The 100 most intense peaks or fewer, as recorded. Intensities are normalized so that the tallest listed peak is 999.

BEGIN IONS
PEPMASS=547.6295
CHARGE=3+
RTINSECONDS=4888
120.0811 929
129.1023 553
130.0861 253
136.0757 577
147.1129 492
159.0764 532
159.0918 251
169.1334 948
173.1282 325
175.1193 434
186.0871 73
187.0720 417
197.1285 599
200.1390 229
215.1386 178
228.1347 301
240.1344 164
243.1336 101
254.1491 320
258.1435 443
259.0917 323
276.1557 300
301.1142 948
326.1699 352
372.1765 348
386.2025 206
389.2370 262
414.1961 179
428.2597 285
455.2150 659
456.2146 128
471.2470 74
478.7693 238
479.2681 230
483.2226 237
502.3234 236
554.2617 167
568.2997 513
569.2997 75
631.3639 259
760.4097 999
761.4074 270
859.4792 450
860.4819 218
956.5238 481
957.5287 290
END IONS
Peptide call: DANLASIPVEELIEK
Reliability: high, 99%
Mods: none; Formula: C72H121N17O26; Theoretical neutral mass: 1639.8669 Da; Mass error: -0.1 ppm; Explained intensity: 79%; Bond coverage: 11 of 14; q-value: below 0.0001; Neutral mass: 1639.867 Da; Stretches of unproven order: D1-A2, A5-I7
Marked peaks: 129.1023 is y1-H2O; 130.0861 is y1-NH3; 147.1129 is y1; 159.0764 is a2; 169.1334 is int. PV-CO; 186.0871 is int. AN; 187.0720 is b2; 197.1285 is int. PV; 200.1390 is int. NL-CO; 215.1386 is int. EL-CO; 228.1347 is int. NL; 243.1336 is int. EL; 258.1435 is y2-H2O; 259.0917 is int. EE; 276.1557 is y2; 301.1142 is b3; 326.1699 is int. PVE; 372.1765 is int. EEL; 386.2025 is a4; 389.2370 is y3; 414.1961 is b4; 455.2150 is int. PVEE; 456.2146 is int. PVEE isotope; 471.2470 is int. VEEL; 478.7693 is y8++; 479.2681 is y8++ isotope; 502.3234 is y4; 554.2617 is b6-H2O; 568.2997 is int. PVEEL; 569.2997 is int. PVEEL isotope; 631.3639 is y5; 760.4097 is y6; 761.4074 is y6 isotope; 859.4792 is y7; 860.4819 is y7 isotope; 956.5238 is y8; 957.5287 is y8 isotope

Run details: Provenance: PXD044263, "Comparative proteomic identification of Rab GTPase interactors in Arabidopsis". organism=Arabidopsis thaliana. Cleavage enzyme: trypsin. Note that the instrument was Q Exactive.